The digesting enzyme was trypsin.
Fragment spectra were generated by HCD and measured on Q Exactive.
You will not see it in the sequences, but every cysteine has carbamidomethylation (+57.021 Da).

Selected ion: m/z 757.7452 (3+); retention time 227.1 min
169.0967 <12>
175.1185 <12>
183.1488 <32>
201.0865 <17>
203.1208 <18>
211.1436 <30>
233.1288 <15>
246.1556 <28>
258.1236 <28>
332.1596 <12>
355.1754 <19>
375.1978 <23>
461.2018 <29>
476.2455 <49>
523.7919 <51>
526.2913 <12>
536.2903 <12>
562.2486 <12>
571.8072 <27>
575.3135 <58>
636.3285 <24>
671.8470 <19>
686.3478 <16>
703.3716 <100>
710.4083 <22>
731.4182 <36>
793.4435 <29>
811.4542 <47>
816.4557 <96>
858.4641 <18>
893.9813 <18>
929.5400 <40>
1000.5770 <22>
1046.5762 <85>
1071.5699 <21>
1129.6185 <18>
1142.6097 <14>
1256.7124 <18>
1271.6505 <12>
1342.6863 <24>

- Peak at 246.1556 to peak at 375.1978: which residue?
  The gap equals 129.0422 and corresponds to glutamate (E), which has a residue mass of 129.0426.

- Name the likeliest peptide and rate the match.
  PLLN(+0.98)SLATPYAEALLQVTEAR 95%

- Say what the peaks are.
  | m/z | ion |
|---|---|
| 175.1185 | y1 |
| 246.1556 | y2 |
| 375.1978 | y3 |
| 476.2455 | y4 |
| 575.3135 | y5 |
| 703.3716 | y6 |
| 816.4557 | y7 |
| 929.5400 | y8 |
| 1000.5770 | y9 |
| 1129.6185 | y10 |
| 211.1436 | b2 |
| 526.2913 | b5 |
| 710.4083 | b7 |
| 811.4542 | b8 |
| 1071.5699 | b10 |
| 1142.6097 | b11 |
| 1271.6505 | b12 |
| 1342.6863 | b13 |
| 686.3478 | y6-NH3 |
| 793.4435 | b8-H2O |
| 183.1488 | a2 |
| 201.0865 | internal-AE |
| 332.1596 | internal-PYA |
| 461.2018 | internal-PYAE |

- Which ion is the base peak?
  For m/z 703.3716, the assignment is y6: the last 6 residues (QVTEAR), charge 1+.

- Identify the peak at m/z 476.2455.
  At m/z 476.2455: y4, corresponding to the last 4 residues (TEAR), charge 1+.

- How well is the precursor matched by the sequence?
  Theoretical m/z 757.7459; mass error -0.9 ppm.

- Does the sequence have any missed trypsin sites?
  Count: 0.